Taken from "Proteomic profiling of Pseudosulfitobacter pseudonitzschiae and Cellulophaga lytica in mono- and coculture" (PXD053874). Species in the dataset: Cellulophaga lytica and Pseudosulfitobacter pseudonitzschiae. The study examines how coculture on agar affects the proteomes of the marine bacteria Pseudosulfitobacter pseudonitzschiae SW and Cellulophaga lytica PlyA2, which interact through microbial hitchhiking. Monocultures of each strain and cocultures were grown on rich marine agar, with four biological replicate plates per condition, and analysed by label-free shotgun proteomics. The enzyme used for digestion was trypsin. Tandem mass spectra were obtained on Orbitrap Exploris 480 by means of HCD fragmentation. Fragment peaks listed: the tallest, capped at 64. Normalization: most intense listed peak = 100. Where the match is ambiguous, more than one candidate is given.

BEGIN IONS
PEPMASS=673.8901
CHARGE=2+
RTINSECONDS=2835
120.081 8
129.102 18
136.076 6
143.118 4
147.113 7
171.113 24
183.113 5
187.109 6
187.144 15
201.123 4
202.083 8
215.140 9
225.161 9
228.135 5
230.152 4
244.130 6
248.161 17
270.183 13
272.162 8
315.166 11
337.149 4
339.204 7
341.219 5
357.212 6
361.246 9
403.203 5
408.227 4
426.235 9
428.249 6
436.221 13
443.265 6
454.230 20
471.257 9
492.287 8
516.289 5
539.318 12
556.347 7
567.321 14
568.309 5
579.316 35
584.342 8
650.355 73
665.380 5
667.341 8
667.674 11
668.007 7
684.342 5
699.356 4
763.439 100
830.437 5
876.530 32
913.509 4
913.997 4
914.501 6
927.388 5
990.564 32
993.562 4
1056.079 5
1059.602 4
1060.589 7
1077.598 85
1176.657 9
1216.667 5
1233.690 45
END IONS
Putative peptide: IGVSNLLASMLTK [high]
Modifications: none
Molecular formula: C59H107N15O18S
Monoisotopic mass: 1345.7639 Da
Error: +1.3 ppm
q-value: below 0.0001
Protein match: Peptidase M16 domain protein (Celly_2535, F0RIK8)
Observed mass: 1345.766 Da
Interpreted peaks: y1+ at 147.113; y2+ at 248.161; y3+ at 361.246; y4+ at 492.287; y5+ at 579.316; y6+ at 650.355; y7+ at 763.439; y8+ at 876.530; y9+ at 990.564; y10+ at 1077.598; y11+ at 1176.657; y12+ at 1233.690; b2+ at 171.113; b3+ at 270.183; b4+ at 357.212; b5+ at 471.257; b6+ at 584.342; y1-H2O+ at 129.102; y2-H2O+ at 230.152; y12-NH3+ at 1216.667; b4-H2O+ at 339.204; b5-NH3+ at 454.230; a2+ at 143.118; a5+ at 443.265; a6+ at 556.347; precursor-NH3++ at 665.380; int VS at 187.109; int LT-CO at 187.144; int SN at 202.083; int LT at 215.140; int NL at 228.135; int GVS at 244.130; int LAS at 272.162; int SNL at 315.166; int NLL at 341.219; int LASM at 403.203; int SNLL at 428.249